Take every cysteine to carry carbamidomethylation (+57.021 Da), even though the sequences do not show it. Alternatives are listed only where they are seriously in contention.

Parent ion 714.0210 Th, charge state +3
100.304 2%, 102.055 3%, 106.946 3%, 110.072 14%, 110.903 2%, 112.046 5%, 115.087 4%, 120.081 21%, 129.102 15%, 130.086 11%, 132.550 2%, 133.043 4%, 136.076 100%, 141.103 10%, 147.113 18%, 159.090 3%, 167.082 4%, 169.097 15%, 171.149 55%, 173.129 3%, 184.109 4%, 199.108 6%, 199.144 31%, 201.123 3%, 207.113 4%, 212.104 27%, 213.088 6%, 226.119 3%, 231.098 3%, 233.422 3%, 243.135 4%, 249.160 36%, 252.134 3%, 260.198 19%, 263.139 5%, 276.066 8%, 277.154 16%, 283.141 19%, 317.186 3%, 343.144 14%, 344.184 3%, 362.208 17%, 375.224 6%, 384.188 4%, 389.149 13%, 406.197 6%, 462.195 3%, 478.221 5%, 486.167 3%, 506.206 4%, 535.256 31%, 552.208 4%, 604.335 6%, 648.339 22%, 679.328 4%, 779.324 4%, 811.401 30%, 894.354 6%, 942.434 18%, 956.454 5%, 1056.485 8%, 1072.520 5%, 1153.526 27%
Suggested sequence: VVYLETPANPNMYLCDIK
Match confidence: confident
Modifications: only the fixed ones
Formula: C96H150N22O29S2
Error: +1.5 ppm
Intensity explained: 81%
Bonds covered: 11 of 17
Measured neutral mass: 2139.041 Da
Residues whose order the peaks leave open: L4-E5, T6-P10
Annotated peaks: 102.055 is Imm-E, 129.102 is y1-H2O, 130.086 is y1-NH3, 133.043 is Imm-C(cam), 136.076 is Imm-Y, 141.103 is int. PA-CO, 147.113 is y1, 169.097 is int. PA, 171.149 is a2, 184.109 is int. NP-CO, 199.108 is int. TP, 199.144 is b2, 212.104 is int. NP, 213.088 is int. ET-H2O, 231.098 is int. ET, 243.135 is int. LE, 249.160 is int. YL-CO, 260.198 is y2, 263.139 is int. VY, 276.066 is int. CD, 277.154 is int. YL, 283.141 is int. PAN, 343.144 is int. PNM, 344.184 is int. LET, 362.208 is b3, 375.224 is y3, 384.188 is int. TPAN, 389.149 is int. LCD, 406.197 is int. YLE, 506.206 is int. PNMY, 535.256 is y4, 604.335 is b5, 648.339 is y5, 779.324 is int. PNMYLC, 811.401 is y6, 942.434 is y7, 1056.485 is y8

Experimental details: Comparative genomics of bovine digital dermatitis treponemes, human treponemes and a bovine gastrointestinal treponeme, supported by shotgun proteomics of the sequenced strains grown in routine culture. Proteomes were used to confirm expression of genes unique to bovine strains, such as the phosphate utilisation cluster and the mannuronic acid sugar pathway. The sample: organism: Treponema pedis; material: cell pellet. Peptides were produced with trypsin as the protease. Instrument: Q Exactive.